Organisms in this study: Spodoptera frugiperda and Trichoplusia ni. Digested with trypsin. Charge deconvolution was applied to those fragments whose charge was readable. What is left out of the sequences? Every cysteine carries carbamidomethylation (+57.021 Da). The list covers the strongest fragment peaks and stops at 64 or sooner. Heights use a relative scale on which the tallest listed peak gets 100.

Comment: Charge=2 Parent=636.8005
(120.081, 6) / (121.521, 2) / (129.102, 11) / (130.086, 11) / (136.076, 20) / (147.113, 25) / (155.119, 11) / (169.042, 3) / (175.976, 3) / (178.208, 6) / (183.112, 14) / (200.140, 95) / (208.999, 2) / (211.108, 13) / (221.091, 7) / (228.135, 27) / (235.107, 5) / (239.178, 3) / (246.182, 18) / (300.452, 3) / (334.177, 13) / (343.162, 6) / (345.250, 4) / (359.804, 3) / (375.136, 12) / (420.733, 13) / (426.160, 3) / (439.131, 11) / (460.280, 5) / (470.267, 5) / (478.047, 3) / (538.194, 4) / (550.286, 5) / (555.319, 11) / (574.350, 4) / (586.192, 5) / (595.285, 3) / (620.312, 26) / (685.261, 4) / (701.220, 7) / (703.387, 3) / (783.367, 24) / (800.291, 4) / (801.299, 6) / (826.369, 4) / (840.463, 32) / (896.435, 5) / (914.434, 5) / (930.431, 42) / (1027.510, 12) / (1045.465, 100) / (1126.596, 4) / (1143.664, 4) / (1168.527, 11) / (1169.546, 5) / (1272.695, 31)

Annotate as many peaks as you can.
y1 +K: 147.113
y2 +V: 246.182
y3 +V: 345.250
y4 +D: 460.280
y5 +C: 620.312
y6 +Y: 783.367
y7 +F: 930.431
y8 +D: 1045.465
b2 +NL: 228.135
b3 +D: 343.162
y1-H2O: 129.102
y1-NH3: 130.086
b2-NH3: 211.108
a2: 200.140
internal CDV: 375.136
internal YCD: 439.131
internal YCDV: 538.194
imm. F: 120.081
imm. Y: 136.076

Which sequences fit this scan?
NLDFYCDVVK 0.99

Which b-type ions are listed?
b2 and b3.

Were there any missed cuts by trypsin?
No missed sites.

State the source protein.
SFRICE_002659 (SFRICE_002659, A0A2H1W5M2, Spodoptera frugiperda), residues 337 to 346 (other genes whose proteins hold it: 2).